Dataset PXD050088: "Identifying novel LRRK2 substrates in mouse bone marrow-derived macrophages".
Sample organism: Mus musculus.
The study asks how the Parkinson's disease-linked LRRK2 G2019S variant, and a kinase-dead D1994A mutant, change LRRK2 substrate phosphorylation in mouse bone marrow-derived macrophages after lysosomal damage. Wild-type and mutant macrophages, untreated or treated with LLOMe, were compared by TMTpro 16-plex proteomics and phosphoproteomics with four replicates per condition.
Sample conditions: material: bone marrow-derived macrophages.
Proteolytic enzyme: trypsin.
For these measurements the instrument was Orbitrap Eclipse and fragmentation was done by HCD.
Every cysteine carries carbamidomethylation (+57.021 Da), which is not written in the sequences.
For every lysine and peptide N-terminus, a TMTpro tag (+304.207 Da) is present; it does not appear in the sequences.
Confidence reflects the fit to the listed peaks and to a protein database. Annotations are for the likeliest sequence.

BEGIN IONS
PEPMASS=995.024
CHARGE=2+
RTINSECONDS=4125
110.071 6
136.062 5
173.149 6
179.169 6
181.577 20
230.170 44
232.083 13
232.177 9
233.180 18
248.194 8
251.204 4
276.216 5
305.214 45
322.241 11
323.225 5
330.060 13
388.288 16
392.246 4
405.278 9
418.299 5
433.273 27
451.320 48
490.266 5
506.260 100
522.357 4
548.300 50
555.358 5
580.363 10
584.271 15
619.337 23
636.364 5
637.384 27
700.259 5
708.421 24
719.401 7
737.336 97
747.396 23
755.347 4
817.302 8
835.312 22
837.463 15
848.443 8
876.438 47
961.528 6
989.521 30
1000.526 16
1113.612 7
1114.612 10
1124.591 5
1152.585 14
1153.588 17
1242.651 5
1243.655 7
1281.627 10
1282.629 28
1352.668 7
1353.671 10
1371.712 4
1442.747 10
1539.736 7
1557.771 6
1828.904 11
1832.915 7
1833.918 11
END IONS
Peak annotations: {"451.320": "y1 +K", "580.363": "y2 +E", "637.384": "y3 +G", "708.421": "y4 +A", "837.463": "y5 +E", "1000.526": "y6 +Y", "1113.612": "y7 +L", "1242.651": "y8 +E", "433.273": "b1 +Q", "548.300": "b2 +D", "619.337": "b3 +A", "747.396": "b4 +Q", "876.438": "b5 +E", "989.521": "b6 +L", "1152.585": "b7 +Y", "1281.627": "b8 +E", "1352.668": "b9 +A", "1539.736": "y11-NH3", "405.278": "a1", "719.401": "a4", "848.443": "a5", "961.528": "a6", "1124.591": "a7", "305.214": "tag ion", "1153.588": "b7 isotope", "1243.655": "y8 isotope", "1353.671": "b9 isotope"}
Sequence: QDAQELYEAGEK
Posterior probability: 0.99
Also possible: none close
Molecular formula: C74[13C]14H139N17[15N]4O30; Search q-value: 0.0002; Protein: Annexin A4 (Anxa4, P97429); Position in protein: 173-184; Protein's organism: Mus musculus; Residues whose order the peaks leave open: none